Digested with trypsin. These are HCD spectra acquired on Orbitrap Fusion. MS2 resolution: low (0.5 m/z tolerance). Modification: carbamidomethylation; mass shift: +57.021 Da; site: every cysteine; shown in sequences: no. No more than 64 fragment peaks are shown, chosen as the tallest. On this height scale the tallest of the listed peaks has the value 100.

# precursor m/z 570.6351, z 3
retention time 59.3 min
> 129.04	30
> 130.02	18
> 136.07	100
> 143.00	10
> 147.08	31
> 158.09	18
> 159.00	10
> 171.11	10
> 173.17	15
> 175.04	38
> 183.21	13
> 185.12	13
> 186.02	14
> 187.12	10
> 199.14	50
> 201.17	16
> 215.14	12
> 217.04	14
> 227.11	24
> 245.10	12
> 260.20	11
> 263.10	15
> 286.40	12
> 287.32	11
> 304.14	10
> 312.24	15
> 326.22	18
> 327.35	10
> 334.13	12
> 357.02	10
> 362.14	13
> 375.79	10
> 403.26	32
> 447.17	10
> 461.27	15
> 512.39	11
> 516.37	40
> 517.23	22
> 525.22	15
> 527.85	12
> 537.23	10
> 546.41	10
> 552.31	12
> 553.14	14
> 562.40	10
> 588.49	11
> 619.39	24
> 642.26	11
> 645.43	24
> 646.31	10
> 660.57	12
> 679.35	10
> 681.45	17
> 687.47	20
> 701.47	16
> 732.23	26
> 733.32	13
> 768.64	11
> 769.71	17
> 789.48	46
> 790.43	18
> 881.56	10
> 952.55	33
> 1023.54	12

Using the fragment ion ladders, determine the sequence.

The precursor at m/z 570.6351, charge 3+, has a neutral mass of 1708.883 Da.

Reading the y ions from the C-terminus, with water plus a proton (19.018) as the start:
y1 175.04: +156.02 = R
y2 304.14: +129.10 = E
y3 403.26: +99.12 = V
y4 516.37: +113.11 = L/I
y5 645.43: +129.06 = E
y7 789.48: +144.05 = a mass that would fit G + S
y8 952.55: +163.07 = Y
y9 1023.54: +70.99 = A
Whole peptide (MH+) minus the last y ion: 686.35 = a gap, left open

The b-ion series, read from the N-terminus, with a start of 1.007 (one proton):
b2 227.11: +226.10 = a mass that would fit E + P, or L/I + L/I
b3 326.22: +99.11 = V
b? 687.47: +361.25 = a gap, left open

These singly charged ions give only part of the sequence: <gap 226.10>V<gap 361.25>AY<gap 144.05>ELVER. Each L may be isoleucine.

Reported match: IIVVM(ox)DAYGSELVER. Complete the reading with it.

The gap of 226.10 is II, calculated 226.168.
The gap of 361.25 is VM(ox)D, calculated 361.131.
The gap of 144.05 is GS, calculated 144.053.
Its calculated mass is 1708.871 Da, and the precursor gives 1708.883.

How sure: high, 99%
Ions assigned: 175.04 (y1) | 304.14 (y2) | 403.26 (y3) | 516.37 (y4) | 645.43 (y5) | 789.48 (y7) | 952.55 (y8) | 1023.54 (y9) | 512.39 (y9 2+) | 227.11 (b2) | 326.22 (b3) | 687.47 (b6) | 461.27 (b8 2+) | 768.64 (b14 2+) | 158.09 (y1-NH3) | 199.14 (a2) | 136.07 (immonium Y) | 646.31 (y5 M+1) | 790.43 (y7 M+1)